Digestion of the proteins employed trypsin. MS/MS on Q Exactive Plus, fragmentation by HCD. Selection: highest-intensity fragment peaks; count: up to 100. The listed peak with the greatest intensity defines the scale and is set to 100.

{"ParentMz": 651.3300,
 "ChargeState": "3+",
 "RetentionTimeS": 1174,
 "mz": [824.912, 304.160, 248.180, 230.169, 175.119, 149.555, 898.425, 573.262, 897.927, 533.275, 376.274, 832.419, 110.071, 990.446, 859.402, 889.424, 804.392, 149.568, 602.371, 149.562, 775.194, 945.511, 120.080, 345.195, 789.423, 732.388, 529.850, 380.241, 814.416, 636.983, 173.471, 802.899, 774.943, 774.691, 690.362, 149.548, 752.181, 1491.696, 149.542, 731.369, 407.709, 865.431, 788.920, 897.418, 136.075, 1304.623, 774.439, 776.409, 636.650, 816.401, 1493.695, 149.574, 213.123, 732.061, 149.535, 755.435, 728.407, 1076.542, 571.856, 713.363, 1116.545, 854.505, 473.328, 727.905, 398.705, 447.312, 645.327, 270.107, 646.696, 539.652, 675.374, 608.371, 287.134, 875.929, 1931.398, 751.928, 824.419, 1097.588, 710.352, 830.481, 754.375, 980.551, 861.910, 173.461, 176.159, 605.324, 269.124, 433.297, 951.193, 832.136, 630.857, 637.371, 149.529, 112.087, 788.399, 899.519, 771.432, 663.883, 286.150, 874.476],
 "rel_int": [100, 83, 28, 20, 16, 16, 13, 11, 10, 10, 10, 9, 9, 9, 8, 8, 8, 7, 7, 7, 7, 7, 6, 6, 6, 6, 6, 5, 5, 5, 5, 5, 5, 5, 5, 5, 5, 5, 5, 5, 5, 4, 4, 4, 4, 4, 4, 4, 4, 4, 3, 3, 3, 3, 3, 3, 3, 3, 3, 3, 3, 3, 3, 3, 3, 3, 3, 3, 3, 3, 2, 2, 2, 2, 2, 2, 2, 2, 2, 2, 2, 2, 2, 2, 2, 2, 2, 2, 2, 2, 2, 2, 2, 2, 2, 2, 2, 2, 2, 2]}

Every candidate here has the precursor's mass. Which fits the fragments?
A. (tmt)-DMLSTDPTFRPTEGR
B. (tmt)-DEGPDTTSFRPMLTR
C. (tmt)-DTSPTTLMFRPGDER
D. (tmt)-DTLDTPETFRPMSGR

The answer is C.

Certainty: 0.99
Ion assignments: R-NH3 immonium at 112.087; F immonium at 120.080; y1 at 175.119; cleaved tag at 230.169; PGD internal at 270.107; y2-H2O at 286.150; y5++ at 287.134; y2 at 304.160; b1 at 345.195; b3 at 533.275; y5 at 573.262; parent-H2O+++ at 645.327; b10++ at 690.362; y12++ at 710.352; b5-H2O at 713.363; b5 at 731.369; y14++ at 804.392; b6-H2O at 814.416; b13-NH3++ at 816.401; b13++ at 824.912; b6 at 832.419; y7-NH3 at 859.402; b14++ at 889.424; b7 at 945.511; y8-NH3 at 990.446; b8 at 1076.542; y11-H2O at 1304.623